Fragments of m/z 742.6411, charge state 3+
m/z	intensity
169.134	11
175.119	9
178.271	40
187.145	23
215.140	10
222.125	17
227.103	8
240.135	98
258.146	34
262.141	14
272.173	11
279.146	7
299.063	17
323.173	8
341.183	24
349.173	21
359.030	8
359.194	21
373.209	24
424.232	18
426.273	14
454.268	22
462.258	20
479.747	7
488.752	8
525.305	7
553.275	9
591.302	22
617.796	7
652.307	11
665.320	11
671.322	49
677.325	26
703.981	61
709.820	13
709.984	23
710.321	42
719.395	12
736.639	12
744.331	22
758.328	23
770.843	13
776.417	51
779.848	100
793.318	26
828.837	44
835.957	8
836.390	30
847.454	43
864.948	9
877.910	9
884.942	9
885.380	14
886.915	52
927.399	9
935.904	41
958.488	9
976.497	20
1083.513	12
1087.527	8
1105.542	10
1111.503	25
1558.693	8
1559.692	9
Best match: EKTIAS[Phospho]DS[Phospho]EEEAGKELSDK, high
Bonds covered: 13 of 18
Stretches of unproven order: E1-K2, I4-S6, D7-S8, D18-K19
Identified fragments: {"262.14": "y2", "349.17": "y3", "462.26": "y4", "591.30": "y5", "719.40": "y6", "776.42": "y7", "847.45": "y8", "424.23": "y8 2+", "976.50": "y9", "488.75": "y9 2+", "1105.54": "y10", "553.28": "y10 2+", "617.80": "y11 2+", "258.15": "b2", "359.19": "b3", "710.32": "b6", "958.49": "y9-H2O", "479.75": "y9-H2O 2+", "1087.53": "y10-H2O", "652.31": "y12-H3PO4 2+", "709.82": "y13-H3PO4 2+", "793.32": "y14-H3PO4 2+", "828.84": "y15-H3PO4 2+", "885.38": "y16-H3PO4 2+", "935.90": "y17-H3PO4 2+", "240.14": "b2-H2O", "341.18": "b3-H2O", "454.27": "b4-H2O", "525.31": "b5-H2O", "709.98": "p-H3PO4 3+", "736.64": "p-H2O 3+", "187.15": "internal TI-CO", "215.14": "internal TI"}

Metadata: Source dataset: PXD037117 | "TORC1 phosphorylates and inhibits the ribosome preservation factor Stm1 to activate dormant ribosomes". Species in the dataset: Saccharomyces cerevisiae and Homo sapiens. Sample details: extract: phosphopeptides (Fe(III)-IMAC enrichment). Which instrument? Orbitrap Fusion Lumos.